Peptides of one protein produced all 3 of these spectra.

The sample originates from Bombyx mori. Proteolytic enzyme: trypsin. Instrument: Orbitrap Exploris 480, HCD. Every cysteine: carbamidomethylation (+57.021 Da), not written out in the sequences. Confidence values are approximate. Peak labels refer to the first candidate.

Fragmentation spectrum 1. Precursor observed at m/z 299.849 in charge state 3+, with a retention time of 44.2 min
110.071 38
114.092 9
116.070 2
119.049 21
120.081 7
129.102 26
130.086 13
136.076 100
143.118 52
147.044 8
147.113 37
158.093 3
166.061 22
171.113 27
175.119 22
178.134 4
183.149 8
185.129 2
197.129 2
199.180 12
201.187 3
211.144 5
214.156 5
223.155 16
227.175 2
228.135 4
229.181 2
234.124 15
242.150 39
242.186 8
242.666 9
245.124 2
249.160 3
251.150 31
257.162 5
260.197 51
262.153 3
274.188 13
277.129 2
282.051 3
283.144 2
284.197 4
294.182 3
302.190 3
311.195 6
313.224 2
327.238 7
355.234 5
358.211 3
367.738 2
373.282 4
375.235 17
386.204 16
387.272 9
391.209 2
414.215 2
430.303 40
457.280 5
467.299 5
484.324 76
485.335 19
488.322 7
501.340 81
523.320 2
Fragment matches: 110.071 (imm. H), 136.076 (imm. Y), 158.093 (y1-NH3), 175.119 (y1), 242.666 (y4(2+)), 249.160 (a2), 257.162 (y2-NH3), 274.188 (y2), 311.195 (y5(2+)), 367.738 (y6(2+)), 387.272 (y3), 414.215 (b3), 467.299 (y4-NH3), 484.324 (y4)
What it could be:
1) YLHPIVR: near certain, 99%

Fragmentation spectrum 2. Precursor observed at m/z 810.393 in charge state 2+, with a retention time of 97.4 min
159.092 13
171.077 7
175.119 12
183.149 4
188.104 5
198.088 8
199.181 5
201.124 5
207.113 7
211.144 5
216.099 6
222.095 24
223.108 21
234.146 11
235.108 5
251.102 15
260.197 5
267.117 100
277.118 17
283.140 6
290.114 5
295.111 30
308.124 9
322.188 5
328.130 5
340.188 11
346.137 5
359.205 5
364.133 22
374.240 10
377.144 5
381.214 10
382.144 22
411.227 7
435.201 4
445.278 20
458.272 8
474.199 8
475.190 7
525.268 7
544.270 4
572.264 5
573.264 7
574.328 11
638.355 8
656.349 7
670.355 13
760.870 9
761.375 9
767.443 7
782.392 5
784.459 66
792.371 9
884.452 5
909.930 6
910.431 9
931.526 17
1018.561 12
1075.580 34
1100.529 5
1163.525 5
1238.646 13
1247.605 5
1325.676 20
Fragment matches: 183.149 (int(PL-CO)), 207.113 (int(SF-CO)), 211.144 (int(PL)), 223.108 (int(YS-CO)), 235.108 (int(SF)), 251.102 (int(YS)), 260.197 (y2), 267.117 (a2), 290.114 (int(SYG-H2O)), 295.111 (b2), 308.124 (int(SYG)), 340.188 (int(PLE)), 364.133 (b3-H2O), 374.240 (y3), 382.144 (b3), 411.227 (int(PLEA)), 445.278 (y4), 525.268 (int(PLEAN)), 638.355 (int(PLEANL)), 784.459 (y7), 931.526 (y8), 1018.561 (y9), 1075.580 (y10), 1238.646 (y11), 1325.676 (y12)
What it could be:
1) MYSYGSFPLEANLK: near certain, 99%

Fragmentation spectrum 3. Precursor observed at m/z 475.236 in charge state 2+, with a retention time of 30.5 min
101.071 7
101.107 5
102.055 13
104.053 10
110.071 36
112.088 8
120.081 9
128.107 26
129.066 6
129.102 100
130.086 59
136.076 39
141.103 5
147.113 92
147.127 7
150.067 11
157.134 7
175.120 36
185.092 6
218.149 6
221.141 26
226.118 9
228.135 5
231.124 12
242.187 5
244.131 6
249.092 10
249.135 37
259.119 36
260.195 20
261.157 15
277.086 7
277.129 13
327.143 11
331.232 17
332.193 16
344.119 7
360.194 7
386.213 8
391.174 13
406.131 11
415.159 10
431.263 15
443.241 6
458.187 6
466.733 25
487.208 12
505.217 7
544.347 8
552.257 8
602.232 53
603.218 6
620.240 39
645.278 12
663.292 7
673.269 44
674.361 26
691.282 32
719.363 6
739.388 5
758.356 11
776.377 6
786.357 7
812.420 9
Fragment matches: 101.107 (imm. K), 102.055 (imm. E), 104.053 (imm. M), 129.102 (y1-H2O), 130.086 (y1-NH3), 147.113 (y1), 244.131 (y2-NH3), 249.092 (a2), 261.157 (y2), 277.086 (b2), 332.193 (y3), 406.131 (b3), 431.263 (y4), 443.241 (precursor-CH4SO(2+)), 544.347 (y5)
What it could be:
1) M[Oxidation]EEIVANK: near certain, 99%

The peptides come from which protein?
Presequence protease, mitochondrial (A0A8R2R3P3).

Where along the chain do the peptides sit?
MYSYGSFPLEANLK (263-276), MEEIVANK (560-567), YLHPIVR (865-871).

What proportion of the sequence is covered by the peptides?
The coverage comes to 29 of 1016 residues, or 3%.